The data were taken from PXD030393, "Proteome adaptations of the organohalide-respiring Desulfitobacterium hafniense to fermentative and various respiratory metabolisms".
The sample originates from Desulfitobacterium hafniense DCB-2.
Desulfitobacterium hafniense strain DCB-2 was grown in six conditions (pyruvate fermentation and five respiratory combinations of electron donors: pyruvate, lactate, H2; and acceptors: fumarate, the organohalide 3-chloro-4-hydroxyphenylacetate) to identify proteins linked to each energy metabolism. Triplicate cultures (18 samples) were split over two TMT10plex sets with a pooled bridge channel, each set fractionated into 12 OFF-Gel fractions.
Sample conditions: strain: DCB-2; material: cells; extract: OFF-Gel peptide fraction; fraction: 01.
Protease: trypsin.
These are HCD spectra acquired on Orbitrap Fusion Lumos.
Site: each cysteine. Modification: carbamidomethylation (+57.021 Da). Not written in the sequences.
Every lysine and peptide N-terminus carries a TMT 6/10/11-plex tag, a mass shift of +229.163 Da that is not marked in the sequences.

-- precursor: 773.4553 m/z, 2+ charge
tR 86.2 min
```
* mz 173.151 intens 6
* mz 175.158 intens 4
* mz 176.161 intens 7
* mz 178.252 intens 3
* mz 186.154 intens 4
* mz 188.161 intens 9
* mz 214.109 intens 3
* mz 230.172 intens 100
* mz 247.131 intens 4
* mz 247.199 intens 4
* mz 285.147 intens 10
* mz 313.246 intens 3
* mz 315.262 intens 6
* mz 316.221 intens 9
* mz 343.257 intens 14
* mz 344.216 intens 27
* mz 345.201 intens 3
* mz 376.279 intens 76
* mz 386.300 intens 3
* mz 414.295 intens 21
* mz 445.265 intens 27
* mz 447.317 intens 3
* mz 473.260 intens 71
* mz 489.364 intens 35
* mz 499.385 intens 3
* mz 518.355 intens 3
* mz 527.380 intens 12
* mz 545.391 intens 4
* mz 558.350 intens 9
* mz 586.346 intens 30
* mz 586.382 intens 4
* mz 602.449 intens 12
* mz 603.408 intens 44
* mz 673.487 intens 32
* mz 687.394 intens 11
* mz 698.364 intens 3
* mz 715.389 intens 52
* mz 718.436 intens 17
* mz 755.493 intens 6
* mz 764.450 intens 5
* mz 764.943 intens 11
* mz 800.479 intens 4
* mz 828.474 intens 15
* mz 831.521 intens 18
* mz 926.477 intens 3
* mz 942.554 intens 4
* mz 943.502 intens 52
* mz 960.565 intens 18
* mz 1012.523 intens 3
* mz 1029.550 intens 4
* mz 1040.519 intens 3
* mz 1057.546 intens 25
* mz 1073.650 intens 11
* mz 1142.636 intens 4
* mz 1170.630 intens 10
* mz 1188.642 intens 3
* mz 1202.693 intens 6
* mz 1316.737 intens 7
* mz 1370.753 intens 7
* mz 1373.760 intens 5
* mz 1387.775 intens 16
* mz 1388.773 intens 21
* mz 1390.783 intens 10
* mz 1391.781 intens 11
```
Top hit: NEIELDNLK, probability 0.99
Elemental formula: C62[13C]8H118N14[15N]2O22
Monoisotopic mass: 1544.8816 Da
Intensity explained: 73%
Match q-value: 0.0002
Protein: Peptidase M24 (Dhaf_4587, B8FWU0)
Protein's organism: Desulfitobacterium hafniense
Precursor neutral mass: 1544.896 Da
Stretches of unproven order: none
Labelled peaks:
- tag ion, 230.172
- a1, 316.221
- b1, 344.216
- y1, 376.279
- a2, 445.265
- b2, 473.260
- y2, 489.364
- a3, 558.350
- b3, 586.346
- y3-NH3, 586.382
- y3, 603.408
- a4, 687.394
- b4-NH3, 698.364
- b4, 715.389
- y4, 718.436
- prec-H2O++, 764.450
- prec-NH3++, 764.943
- a5, 800.479
- b5, 828.474
- y5, 831.521
- b6-NH3, 926.477
- y6-H2O, 942.554
- b6, 943.502
- y6, 960.565
- a7, 1029.550
- b7-NH3, 1040.519
- b7, 1057.546
- y7, 1073.650
- a8, 1142.636
- b8, 1170.630
- y8, 1202.693